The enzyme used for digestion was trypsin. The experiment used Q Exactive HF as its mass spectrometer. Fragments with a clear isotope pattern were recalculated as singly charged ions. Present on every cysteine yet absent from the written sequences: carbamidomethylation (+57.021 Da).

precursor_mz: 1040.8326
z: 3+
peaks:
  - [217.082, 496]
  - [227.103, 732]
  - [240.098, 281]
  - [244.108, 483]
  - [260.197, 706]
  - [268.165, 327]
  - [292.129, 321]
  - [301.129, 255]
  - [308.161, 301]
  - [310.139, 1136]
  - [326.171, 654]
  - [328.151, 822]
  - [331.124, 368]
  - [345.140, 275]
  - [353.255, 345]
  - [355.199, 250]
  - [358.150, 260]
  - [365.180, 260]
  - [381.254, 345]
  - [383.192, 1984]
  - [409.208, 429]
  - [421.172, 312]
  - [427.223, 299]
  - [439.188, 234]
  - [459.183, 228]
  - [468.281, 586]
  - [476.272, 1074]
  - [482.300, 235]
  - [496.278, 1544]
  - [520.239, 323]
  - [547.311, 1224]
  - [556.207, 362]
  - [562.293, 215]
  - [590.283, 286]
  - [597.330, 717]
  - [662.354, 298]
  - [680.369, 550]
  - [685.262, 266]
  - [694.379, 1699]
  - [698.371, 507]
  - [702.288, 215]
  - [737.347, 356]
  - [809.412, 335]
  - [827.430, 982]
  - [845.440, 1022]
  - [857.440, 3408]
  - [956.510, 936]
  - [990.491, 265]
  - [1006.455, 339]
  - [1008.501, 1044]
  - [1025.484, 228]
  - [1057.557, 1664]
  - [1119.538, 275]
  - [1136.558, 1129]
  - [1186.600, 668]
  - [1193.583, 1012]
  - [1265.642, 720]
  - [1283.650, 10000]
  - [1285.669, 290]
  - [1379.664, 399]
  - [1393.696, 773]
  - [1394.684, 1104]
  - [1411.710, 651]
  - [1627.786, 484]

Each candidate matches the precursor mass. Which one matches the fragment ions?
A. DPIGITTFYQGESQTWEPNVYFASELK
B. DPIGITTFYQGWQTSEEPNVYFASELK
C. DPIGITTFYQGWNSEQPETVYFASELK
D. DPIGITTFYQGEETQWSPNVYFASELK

C, i.e. DPIGITTFYQGWNSEQPETVYFASELK. Matched b and y ions per candidate: 15 for A, 16 for B, 21 for C and 15 for D.

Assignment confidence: secure, 99%
Fragment assignments:
1283.650: y11
857.440: y7
383.192: b4
694.379: y6
1057.557: y9
496.278: b5
547.311: y5
310.139: internal PET-H2O
1136.558: b10
1394.684: y12-NH3
476.272: y4
1008.501: b9
845.440: b8
1193.583: b11
827.430: b8-H2O
956.510: y8
328.151: internal PET
1393.696: y12-H2O
227.103: internal PE
1265.642: y11-H2O
597.330: b6
260.197: y2
1186.600: y10
326.171: b3
1411.710: y12
468.281: a5
698.371: b7
217.082: internal SE
1627.786: y14
244.108: internal GW
1379.664: b12
331.124: internal NSE
737.347: internal PETVYF
268.165: internal PIG
292.129: internal YQ
308.161: b3-H2O
590.283: internal PETVY
345.140: internal SEQ
1119.538: b10-NH3
990.491: b9-H2O
358.150: internal GWN
365.180: b4-H2O
301.129: internal WN
355.199: a4
482.300: internal PIGIT
459.183: internal NSEQ